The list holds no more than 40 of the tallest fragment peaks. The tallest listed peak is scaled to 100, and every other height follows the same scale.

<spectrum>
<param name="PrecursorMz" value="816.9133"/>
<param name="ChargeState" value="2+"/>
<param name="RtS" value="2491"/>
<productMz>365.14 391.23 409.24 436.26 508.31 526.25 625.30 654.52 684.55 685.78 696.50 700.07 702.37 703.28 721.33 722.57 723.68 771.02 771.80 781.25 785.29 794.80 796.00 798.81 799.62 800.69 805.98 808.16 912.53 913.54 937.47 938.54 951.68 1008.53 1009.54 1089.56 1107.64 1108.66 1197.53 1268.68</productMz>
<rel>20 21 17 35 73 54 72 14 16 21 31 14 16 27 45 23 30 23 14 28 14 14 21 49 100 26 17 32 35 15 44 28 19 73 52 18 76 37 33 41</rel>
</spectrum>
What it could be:
  [Gln->pyro-Glu]-QLTTVVADTGDIAAM[Oxidation]K - 90%
Mods: cyclisation to pyroglutamate on the N-terminus and oxidation on M15 | Error: +2.7 ppm | Share of listed intensity explained: 67% | Order taken from the database: Q1-T3, T4-V5, D8-T9, G10-I12, A14-K16
Fragment assignments:
  365.14 y3
  436.26 y4
  721.33 y7
  937.47 y9
  1008.53 y10
  1107.64 y11
  654.52 y13^2
  526.25 b5
  625.30 b6
  696.50 b7
  912.53 b9
  1197.53 b12
  1268.68 b13
  703.28 y7-H2O
  1089.56 y11-H2O
  409.24 b4-H2O
  508.31 b5-H2O
  951.68 b10-H2O
  808.16 prec-H2O^2
  913.54 b9 13C
  938.54 y9 13C
  1009.54 y10 13C
  1108.66 y11 13C

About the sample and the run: Protein cleavage by trypsin. Instrument = LTQ Orbitrap Elite; fragmentation = CID. Low-resolution MS/MS; allow 0.5 m/z on fragment masses.